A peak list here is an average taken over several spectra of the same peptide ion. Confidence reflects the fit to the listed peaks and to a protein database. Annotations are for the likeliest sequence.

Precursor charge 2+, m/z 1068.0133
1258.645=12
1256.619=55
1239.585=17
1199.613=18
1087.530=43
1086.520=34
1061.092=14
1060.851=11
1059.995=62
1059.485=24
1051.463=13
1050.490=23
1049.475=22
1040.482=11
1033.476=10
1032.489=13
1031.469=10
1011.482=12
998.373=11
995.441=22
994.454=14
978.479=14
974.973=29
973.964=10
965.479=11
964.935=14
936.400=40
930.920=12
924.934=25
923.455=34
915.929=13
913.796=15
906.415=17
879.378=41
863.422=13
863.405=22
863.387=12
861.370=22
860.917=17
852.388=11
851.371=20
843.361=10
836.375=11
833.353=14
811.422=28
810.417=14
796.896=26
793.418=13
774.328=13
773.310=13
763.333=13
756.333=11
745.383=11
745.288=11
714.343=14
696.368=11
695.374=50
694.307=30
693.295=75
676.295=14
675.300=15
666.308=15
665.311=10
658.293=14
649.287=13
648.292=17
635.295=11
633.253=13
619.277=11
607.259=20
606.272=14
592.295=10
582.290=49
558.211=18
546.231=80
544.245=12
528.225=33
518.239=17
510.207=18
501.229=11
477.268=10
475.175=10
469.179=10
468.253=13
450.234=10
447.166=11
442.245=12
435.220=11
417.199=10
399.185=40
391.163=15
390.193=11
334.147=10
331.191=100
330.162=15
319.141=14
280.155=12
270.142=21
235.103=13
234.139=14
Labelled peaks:
* 234.139 = y2 +SK
* 331.191 = y3 +P
* 468.253 = y4 +H
* 582.290 = y5 +N
* 695.374 = y6 +I
* 923.455 = y8 +NN
* 1086.520 = y9 +Y
* 1199.613 = y10 +L
* 1256.619 = y11 +G
* 973.964 = y16++
* 417.199 = b4
* 546.231 = b5 +E
* 693.295 = b6 +F
* 879.378 = b7 +W
* 936.400 = b8 +G
* 1049.475 = b9 +L
* 450.234 = y4-H2O
* 906.415 = y8-NH3
* 1239.585 = y11-NH3
* 851.371 = y14-NH3++
* 915.929 = y15-NH3++
* 964.935 = y16-H2O++
* 270.142 = b3-H2O
* 399.185 = b4-H2O
* 528.225 = b5-H2O
* 675.300 = b6-H2O
* 861.370 = b7-H2O
* 1031.469 = b9-H2O
* 518.239 = a5
* 665.311 = a6
* 1059.485 = parent-NH3++
* 330.162 = int. TVE
* 334.147 = int. FW
* 694.307 = b6 M+1
* 696.368 = y6 M+1
* 1032.489 = b9-H2O M+1
* 1033.476 = b9-H2O M+2
* 1050.490 = b9 M+1
* 1087.530 = y9 M+1
Assignment: STVEEFWGLYNNINHPSK (confidence 99%)
Modified residues: none; Calculated monoisotopic mass: 2134.0120 Da; Source protein: Eukaryotic translation initiation factor 4E-1 (eIF4E1, O81481); Protein positions: 76-93

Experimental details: organism=Zea mays. Peptide fragmentation: CID.